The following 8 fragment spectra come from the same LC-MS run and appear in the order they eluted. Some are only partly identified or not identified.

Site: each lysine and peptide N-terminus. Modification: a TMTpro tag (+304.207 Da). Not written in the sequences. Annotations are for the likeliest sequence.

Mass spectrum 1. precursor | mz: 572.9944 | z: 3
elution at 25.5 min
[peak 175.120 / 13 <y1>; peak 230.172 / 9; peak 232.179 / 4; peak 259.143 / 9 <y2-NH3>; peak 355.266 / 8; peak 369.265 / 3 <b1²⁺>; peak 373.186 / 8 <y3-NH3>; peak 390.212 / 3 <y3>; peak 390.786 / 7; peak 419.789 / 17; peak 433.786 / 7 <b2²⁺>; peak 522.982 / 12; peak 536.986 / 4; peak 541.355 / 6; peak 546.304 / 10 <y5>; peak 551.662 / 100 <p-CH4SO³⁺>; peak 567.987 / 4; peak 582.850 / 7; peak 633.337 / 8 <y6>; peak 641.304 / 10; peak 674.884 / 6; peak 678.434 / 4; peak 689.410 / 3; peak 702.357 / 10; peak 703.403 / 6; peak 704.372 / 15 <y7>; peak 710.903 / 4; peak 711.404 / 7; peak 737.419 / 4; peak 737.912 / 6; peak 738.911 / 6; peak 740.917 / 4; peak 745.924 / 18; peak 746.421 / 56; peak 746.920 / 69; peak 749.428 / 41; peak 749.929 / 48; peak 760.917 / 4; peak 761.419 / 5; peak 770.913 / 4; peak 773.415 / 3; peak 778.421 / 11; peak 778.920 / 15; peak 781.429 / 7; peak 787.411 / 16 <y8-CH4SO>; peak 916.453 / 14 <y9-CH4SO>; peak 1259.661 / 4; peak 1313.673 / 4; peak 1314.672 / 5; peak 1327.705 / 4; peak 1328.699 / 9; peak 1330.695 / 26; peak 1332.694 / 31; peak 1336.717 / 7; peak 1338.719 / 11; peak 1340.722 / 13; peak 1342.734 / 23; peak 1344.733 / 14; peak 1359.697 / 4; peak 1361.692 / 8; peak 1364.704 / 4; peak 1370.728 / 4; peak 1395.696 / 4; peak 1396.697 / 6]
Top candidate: KEM[Oxidation]ASGVNTR
Estimated probability: 0.90
Other contenders: -
Observed mass: 1715.961 Da

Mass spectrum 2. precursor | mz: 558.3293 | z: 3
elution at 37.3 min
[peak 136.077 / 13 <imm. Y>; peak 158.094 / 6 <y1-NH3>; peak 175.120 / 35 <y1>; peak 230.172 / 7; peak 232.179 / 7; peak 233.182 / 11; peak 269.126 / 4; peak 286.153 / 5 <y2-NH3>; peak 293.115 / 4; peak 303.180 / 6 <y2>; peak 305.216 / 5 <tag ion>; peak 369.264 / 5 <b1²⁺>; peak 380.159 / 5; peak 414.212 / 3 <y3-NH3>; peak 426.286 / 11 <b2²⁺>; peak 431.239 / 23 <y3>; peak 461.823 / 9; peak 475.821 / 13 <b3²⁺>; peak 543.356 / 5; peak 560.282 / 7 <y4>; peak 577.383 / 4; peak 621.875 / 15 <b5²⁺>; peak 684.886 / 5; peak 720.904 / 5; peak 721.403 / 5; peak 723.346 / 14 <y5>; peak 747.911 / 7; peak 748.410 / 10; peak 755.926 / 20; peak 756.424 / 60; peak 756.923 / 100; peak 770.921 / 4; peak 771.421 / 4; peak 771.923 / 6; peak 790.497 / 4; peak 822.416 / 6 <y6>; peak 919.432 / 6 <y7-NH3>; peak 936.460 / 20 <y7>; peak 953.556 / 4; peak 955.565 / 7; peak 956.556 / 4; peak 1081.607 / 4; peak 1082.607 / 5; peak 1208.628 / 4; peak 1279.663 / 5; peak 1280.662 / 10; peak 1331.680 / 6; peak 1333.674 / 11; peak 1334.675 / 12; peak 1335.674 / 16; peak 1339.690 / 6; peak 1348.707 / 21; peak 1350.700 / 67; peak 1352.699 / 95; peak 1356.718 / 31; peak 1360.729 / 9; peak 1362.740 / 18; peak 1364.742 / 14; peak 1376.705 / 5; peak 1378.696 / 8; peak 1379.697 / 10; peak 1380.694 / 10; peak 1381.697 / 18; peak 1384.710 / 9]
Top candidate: KNVYEQQR
Estimated probability: 0.99
Other contenders: -
Observed mass: 1671.966 Da

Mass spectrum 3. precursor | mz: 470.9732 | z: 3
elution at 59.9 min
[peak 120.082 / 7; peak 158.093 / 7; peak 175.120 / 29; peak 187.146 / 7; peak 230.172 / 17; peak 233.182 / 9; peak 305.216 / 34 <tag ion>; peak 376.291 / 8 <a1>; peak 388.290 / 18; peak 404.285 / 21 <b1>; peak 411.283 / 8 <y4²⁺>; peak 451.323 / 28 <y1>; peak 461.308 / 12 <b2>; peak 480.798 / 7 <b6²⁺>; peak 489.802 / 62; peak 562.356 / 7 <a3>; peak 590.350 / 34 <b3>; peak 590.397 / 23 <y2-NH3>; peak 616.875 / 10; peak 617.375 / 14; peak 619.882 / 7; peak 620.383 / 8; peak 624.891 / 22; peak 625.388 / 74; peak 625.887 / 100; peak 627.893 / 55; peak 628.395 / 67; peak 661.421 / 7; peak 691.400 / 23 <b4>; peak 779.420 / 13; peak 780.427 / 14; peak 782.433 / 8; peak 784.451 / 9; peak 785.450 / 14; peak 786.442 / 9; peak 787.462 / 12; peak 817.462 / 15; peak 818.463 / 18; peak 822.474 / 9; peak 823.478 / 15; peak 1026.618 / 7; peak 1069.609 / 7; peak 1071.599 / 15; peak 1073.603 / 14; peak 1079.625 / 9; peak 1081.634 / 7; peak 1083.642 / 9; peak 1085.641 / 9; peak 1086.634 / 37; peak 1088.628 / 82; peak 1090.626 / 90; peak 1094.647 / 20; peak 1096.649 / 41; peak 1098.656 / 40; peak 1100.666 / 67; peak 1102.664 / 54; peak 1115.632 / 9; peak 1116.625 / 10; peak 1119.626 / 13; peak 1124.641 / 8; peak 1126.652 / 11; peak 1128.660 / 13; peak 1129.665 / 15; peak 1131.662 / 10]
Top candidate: VGETIRK
Estimated probability: 0.90
Other contenders: -
Observed mass: 1409.898 Da

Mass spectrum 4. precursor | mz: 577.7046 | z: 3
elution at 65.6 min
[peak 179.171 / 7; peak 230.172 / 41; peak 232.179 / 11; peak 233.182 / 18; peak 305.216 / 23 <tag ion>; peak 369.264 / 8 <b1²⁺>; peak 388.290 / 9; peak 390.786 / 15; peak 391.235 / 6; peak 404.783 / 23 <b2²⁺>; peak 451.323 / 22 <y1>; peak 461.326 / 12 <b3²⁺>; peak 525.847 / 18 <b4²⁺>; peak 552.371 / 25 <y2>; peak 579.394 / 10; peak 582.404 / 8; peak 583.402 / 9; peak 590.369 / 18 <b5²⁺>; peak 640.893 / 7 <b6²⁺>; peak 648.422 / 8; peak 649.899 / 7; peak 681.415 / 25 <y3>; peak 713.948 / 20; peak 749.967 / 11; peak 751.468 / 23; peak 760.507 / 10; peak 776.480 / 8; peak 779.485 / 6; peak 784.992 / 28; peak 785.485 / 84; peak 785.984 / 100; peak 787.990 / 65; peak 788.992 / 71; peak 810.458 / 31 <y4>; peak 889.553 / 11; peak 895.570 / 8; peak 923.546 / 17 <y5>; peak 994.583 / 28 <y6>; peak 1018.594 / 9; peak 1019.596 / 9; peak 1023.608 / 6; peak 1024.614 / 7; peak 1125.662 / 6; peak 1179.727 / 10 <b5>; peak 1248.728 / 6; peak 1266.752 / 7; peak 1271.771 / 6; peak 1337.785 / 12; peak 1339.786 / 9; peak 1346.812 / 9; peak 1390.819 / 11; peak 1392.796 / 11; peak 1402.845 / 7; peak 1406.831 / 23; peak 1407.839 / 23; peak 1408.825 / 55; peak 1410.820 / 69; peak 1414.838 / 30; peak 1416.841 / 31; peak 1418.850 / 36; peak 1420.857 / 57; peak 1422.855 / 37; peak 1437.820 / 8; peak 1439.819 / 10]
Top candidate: KALEETK
Estimated probability: 0.99
Other contenders: -
Observed mass: 1730.092 Da

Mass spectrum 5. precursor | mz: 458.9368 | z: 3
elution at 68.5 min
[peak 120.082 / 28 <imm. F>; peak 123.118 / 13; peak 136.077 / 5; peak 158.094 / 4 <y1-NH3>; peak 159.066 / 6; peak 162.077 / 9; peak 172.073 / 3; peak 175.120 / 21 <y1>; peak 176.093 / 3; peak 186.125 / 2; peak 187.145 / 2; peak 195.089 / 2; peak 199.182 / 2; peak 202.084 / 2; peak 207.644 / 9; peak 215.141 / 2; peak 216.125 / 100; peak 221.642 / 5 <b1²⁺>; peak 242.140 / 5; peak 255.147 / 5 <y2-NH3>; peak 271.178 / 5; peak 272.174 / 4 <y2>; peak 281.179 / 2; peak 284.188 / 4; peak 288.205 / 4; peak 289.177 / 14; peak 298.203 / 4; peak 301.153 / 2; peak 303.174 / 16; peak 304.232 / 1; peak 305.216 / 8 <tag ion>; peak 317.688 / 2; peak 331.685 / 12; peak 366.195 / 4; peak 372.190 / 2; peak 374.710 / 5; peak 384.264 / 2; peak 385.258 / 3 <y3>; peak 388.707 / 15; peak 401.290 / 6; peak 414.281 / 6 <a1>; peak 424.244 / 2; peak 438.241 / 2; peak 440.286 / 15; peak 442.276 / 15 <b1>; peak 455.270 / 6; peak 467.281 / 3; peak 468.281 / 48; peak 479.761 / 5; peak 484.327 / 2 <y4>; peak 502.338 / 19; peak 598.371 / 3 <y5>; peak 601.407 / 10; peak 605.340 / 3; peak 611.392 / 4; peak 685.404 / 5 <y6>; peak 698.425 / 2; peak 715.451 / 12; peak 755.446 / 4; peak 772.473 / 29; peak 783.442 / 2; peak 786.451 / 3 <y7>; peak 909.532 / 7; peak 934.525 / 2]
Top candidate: HFTSNVLPR
Estimated probability: 0.99
Other contenders: -
Observed mass: 1373.789 Da

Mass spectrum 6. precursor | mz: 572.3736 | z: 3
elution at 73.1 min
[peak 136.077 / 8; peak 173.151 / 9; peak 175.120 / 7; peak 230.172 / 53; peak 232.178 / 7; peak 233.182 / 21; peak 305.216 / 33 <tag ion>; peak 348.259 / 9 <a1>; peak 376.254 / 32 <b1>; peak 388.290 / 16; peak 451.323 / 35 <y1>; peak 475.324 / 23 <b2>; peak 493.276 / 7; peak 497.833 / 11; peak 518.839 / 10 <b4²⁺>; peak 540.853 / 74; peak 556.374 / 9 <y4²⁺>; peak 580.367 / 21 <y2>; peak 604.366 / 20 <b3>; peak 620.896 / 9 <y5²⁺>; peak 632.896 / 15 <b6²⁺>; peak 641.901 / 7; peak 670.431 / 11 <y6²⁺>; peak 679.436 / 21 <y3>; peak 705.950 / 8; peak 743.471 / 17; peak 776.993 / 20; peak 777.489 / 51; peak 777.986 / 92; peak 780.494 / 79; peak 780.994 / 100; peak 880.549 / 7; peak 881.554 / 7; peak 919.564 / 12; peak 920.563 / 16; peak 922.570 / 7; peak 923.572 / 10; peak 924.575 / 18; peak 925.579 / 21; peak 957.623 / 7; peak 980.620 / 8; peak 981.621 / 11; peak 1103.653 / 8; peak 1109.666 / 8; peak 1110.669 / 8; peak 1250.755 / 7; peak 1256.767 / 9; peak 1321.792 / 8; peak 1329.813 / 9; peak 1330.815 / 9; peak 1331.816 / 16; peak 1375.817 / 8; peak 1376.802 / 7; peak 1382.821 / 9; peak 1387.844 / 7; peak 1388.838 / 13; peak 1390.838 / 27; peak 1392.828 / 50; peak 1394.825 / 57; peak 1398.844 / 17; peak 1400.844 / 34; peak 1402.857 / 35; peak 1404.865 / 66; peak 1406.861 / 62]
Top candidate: AVEKVEK
Estimated probability: 0.90
Other contenders: -
Observed mass: 1714.099 Da

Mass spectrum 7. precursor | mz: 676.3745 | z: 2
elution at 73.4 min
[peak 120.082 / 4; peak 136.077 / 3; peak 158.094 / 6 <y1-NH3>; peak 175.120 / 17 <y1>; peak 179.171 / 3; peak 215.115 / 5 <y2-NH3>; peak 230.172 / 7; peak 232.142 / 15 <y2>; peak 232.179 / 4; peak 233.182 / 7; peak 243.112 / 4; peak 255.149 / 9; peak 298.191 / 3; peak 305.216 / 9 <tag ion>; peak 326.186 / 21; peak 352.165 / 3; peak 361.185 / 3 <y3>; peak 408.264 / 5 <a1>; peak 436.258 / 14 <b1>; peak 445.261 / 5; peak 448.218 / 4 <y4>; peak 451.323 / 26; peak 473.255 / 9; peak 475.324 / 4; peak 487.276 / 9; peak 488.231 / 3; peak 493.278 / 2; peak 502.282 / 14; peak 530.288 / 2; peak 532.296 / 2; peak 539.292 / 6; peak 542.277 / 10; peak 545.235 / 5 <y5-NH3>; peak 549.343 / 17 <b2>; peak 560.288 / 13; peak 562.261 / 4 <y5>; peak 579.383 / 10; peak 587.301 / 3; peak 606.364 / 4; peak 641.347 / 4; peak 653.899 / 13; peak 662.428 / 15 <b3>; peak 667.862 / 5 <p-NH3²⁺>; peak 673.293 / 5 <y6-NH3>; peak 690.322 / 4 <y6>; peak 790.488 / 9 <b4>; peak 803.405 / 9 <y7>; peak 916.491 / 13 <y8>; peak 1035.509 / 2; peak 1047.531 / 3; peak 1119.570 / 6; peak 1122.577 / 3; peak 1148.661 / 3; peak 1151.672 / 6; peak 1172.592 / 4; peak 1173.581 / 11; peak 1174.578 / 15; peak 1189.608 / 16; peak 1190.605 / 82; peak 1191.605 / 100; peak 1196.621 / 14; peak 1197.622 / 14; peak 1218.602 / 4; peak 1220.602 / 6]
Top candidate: MLLQNSEGR
Estimated probability: 0.99
Other contenders: -
Observed mass: 1350.734 Da

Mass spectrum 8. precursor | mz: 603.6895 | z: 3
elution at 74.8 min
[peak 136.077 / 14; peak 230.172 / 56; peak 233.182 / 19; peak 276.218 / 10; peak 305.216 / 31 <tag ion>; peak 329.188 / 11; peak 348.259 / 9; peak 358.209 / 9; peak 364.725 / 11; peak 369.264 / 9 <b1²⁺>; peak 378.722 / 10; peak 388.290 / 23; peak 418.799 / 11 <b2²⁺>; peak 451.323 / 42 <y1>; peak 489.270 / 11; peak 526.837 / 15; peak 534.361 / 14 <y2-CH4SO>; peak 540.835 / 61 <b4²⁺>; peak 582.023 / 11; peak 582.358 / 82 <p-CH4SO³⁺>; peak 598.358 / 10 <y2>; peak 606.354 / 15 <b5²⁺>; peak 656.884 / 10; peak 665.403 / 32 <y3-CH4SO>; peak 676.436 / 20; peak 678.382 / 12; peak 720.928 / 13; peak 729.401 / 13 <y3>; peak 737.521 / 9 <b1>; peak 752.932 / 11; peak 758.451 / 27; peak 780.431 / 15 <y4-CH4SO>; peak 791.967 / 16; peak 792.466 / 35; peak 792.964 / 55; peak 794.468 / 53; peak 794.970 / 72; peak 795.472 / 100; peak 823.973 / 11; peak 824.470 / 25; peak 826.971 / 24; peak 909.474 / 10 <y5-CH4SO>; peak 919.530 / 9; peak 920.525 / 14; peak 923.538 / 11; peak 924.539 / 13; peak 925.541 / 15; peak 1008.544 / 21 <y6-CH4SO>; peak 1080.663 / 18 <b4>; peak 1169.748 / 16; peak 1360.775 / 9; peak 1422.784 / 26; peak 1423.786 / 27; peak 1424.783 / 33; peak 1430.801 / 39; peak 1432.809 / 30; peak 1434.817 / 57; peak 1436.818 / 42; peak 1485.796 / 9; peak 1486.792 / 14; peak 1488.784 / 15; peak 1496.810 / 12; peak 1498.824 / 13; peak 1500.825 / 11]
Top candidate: KVEDMM[Oxidation]K
Estimated probability: 0.80
Other contenders: KVEDM[Oxidation]MK (confidence 0.10)
Same sequence; the site is what is uncertain.
Observed mass: 1808.047 Da

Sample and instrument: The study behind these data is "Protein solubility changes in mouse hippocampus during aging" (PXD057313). organism=Mus musculus. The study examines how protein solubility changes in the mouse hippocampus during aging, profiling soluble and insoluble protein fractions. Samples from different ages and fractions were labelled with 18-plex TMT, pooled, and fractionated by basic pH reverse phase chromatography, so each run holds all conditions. The sample: run type: fraction series; material: hippocampus; fraction: 1. Digestion was done with trypsin. Instrument = Orbitrap Exploris 480; fragmentation = HCD.